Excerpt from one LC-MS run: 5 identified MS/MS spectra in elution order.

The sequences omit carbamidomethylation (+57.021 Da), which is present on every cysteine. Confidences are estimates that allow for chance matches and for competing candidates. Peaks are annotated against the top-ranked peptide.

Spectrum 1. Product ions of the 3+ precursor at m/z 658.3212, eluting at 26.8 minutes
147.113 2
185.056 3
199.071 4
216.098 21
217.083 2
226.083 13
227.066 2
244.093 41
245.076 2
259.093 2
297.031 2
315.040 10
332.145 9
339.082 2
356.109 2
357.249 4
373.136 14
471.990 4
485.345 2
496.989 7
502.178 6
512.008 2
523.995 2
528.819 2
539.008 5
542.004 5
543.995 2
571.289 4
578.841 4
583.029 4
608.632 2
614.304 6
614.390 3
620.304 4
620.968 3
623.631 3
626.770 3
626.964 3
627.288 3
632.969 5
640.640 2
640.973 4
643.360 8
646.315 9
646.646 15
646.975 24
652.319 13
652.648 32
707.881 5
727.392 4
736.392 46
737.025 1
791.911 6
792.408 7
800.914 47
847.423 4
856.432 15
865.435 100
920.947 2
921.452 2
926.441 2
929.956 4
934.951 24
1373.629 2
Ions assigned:
m/z 147.113: y1
m/z 357.249: y3
m/z 485.345: y4
m/z 614.390: y5
m/z 578.841: y10 2+
m/z 643.360: y11 2+
m/z 707.881: y12 2+
m/z 736.392: y13 2+
m/z 800.914: y14 2+
m/z 865.435: y15 2+
m/z 929.956: y16 2+
m/z 620.304: y16 3+
m/z 244.093: b2
m/z 373.136: b3
m/z 502.178: b4
m/z 727.392: y13-H2O 2+
m/z 791.911: y14-H2O 2+
m/z 792.408: y14-NH3 2+
m/z 856.432: y15-H2O 2+
m/z 920.947: y16-H2O 2+
m/z 921.452: y16-NH3 2+
m/z 226.083: b2-H2O
m/z 227.066: b2-NH3
m/z 356.109: b3-NH3
m/z 216.098: a2
m/z 652.319: precursor-H2O 3+
m/z 652.648: precursor-NH3 3+
m/z 217.083: int DE-CO
m/z 245.076: int DE
m/z 259.093: int EE
Rank 1: NEEEGEETGLRDEKPIK
Match confidence: 99%
Theoretical neutral mass: 1971.9385 Da
Cleavages seen: 11 of 16
Residues the ladder does not order: T8-D12, P15-I16

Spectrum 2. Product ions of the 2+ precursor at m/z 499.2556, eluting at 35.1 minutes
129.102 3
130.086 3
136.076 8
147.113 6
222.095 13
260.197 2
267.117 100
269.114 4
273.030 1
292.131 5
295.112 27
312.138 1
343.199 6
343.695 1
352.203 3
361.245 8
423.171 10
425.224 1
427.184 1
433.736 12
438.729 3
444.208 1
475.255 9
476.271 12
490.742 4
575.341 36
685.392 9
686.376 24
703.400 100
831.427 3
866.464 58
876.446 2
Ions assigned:
m/z 147.113: y1
m/z 260.197: y2
m/z 361.245: y3
m/z 476.271: y4
m/z 575.341: y5
m/z 703.400: y6
m/z 352.203: y6 2+
m/z 866.464: y7
m/z 433.736: y7 2+
m/z 295.112: b2
m/z 423.171: b3
m/z 129.102: y1-H2O
m/z 130.086: y1-NH3
m/z 685.392: y6-H2O
m/z 686.376: y6-NH3
m/z 343.199: y6-H2O 2+
m/z 425.224: y7-NH3 2+
m/z 267.117: a2
m/z 490.742: precursor-NH3 2+
m/z 292.131: int YQ
m/z 444.208: int QVDT
m/z 136.076: Imm-Y
Rank 1: MYQVDTLK
Match confidence: 99%
Theoretical neutral mass: 996.4950 Da
Cleavages seen: 7 of 7
Residues the ladder does not order: none

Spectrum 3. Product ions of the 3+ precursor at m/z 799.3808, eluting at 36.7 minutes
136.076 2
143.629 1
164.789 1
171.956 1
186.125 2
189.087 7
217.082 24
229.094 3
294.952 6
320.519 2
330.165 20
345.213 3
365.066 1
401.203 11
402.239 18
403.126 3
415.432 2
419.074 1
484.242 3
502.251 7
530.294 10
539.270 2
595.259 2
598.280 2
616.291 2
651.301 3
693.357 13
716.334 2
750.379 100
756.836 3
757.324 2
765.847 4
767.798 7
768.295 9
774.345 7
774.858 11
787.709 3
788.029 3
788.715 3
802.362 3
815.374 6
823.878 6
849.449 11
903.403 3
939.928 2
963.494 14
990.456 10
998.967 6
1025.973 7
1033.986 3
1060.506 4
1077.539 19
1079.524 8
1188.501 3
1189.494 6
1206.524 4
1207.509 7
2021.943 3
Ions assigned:
m/z 345.213: y3
m/z 402.239: y4
m/z 530.294: y5
m/z 693.357: y6
m/z 750.379: y7
m/z 849.449: y8
m/z 963.494: y9
m/z 1077.539: y10
m/z 539.270: y10 2+
m/z 1033.986: y20 2+
m/z 217.082: b2
m/z 330.165: b3
m/z 401.203: b4
m/z 502.251: b5
m/z 616.291: b6
m/z 802.362: b8
m/z 903.403: b9
m/z 1206.524: b12
m/z 1060.506: y10-NH3
m/z 484.242: b5-H2O
m/z 598.280: b6-H2O
m/z 1188.501: b12-H2O
m/z 1189.494: b12-NH3
m/z 189.087: a2
m/z 229.094: int NN
m/z 136.076: Imm-Y
Rank 1: SEIATNGETSDTLNNVGYQGPTK
Match confidence: 99%
Theoretical neutral mass: 2395.1139 Da
Cleavages seen: 16 of 22
Residues the ladder does not order: S1-E2, G7-E8, S10-T12, P21-K23

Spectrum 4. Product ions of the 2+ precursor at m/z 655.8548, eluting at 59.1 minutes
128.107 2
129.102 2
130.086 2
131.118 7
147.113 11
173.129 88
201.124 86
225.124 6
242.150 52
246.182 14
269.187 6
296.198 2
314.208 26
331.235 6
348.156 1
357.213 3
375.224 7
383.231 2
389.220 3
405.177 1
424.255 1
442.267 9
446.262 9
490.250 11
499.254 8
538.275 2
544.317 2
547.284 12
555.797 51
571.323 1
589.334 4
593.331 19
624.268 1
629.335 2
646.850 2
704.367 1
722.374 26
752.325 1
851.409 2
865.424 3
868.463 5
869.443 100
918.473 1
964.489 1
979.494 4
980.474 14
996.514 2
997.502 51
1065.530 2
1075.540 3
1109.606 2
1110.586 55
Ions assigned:
m/z 147.113: y1
m/z 246.182: y2
m/z 375.224: y3
m/z 446.262: y4
m/z 593.331: y5
m/z 722.374: y6
m/z 869.443: y7
m/z 997.502: y8
m/z 499.254: y8 2+
m/z 1110.586: y9
m/z 555.797: y9 2+
m/z 201.124: b2
m/z 314.208: b3
m/z 442.267: b4
m/z 589.334: b5
m/z 1065.530: b9
m/z 129.102: y1-H2O
m/z 130.086: y1-NH3
m/z 357.213: y3-H2O
m/z 704.367: y6-H2O
m/z 979.494: y8-H2O
m/z 980.474: y8-NH3
m/z 490.250: y8-H2O 2+
m/z 547.284: y9-NH3 2+
m/z 296.198: b3-H2O
m/z 424.255: b4-H2O
m/z 571.323: b5-H2O
m/z 918.473: b8-H2O
m/z 173.129: a2
m/z 646.850: precursor-H2O 2+
m/z 242.150: int LQ
m/z 348.156: int Q[Deamidated]FA
m/z 389.220: int LQF
m/z 405.177: int QFQ[Deamidated]
Rank 1: SILQFQ[Deamidated]FAEVK
Match confidence: 99%
Theoretical neutral mass: 1309.6918 Da
Cleavages seen: 9 of 10
Residues the ladder does not order: S1-I2

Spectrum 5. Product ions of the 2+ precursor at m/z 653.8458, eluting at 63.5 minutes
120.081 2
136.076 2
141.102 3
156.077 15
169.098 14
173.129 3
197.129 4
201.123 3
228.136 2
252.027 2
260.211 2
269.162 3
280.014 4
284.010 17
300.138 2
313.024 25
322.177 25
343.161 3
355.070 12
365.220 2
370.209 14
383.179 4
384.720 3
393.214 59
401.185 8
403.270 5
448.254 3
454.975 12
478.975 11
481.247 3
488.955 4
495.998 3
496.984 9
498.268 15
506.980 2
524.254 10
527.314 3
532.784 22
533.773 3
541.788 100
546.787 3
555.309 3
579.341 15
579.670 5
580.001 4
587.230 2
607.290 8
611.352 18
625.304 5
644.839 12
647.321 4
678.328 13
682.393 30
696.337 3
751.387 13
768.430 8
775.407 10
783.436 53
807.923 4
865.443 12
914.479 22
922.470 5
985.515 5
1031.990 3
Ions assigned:
m/z 156.077: y1
m/z 269.162: y2
m/z 370.209: y3
m/z 498.268: y4
m/z 611.352: y5
m/z 682.393: y6
m/z 783.436: y7
m/z 914.479: y8
m/z 985.515: y9
m/z 541.788: y10 2+
m/z 322.177: b3
m/z 393.214: b4
m/z 524.254: b5
m/z 625.304: b6
m/z 696.337: b7
m/z 532.784: y10-H2O 2+
m/z 607.290: b6-H2O
m/z 678.328: b7-H2O
m/z 197.129: a2
m/z 365.220: a4
m/z 644.839: precursor-H2O 2+
m/z 141.102: int PA-CO
m/z 169.098: int PA
m/z 300.138: int PAM
m/z 401.185: int PAMT
Rank 1: [Gln->pyro-Glu]-QLPAMTALQTLH
Match confidence: 99%
Theoretical neutral mass: 1305.6751 Da
Cleavages seen: 10 of 11
Residues the ladder does not order: Q1-L2

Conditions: Species of origin: Homo sapiens. Spectra were acquired by HCD fragmentation.